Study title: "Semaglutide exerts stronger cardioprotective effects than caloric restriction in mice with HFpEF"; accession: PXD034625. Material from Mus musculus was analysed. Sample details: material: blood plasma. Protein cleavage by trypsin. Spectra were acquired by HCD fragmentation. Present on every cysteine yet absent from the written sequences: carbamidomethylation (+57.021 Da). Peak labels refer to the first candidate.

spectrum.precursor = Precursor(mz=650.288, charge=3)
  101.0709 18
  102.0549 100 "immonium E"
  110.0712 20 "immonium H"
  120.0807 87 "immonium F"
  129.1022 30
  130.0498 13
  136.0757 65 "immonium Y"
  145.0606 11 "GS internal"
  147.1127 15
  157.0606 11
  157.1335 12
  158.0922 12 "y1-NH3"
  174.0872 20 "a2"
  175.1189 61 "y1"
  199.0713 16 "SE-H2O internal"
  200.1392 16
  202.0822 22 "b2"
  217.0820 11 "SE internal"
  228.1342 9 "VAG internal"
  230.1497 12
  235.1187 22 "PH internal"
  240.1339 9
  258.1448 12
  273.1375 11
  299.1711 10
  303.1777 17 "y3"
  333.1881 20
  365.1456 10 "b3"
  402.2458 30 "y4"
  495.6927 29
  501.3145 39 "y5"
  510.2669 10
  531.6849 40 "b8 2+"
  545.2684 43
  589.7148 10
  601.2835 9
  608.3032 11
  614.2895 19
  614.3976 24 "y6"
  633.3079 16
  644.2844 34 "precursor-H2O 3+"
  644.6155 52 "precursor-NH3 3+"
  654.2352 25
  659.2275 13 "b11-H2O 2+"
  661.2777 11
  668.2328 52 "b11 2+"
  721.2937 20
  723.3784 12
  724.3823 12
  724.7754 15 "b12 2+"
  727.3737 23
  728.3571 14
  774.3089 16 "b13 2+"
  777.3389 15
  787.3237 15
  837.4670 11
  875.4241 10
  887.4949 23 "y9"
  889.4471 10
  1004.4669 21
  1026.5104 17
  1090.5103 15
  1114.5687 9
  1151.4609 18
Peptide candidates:
  NSYPHFYDGSEIVVAGR plus a calcium ion in place of two protons (+37.947 Da), site not determined | 90%
Protein: Inter-alpha-trypsin inhibitor heavy chain H3 (Itih3, Q61704)
Location: 490-506
Observed mass: 1947.842 Da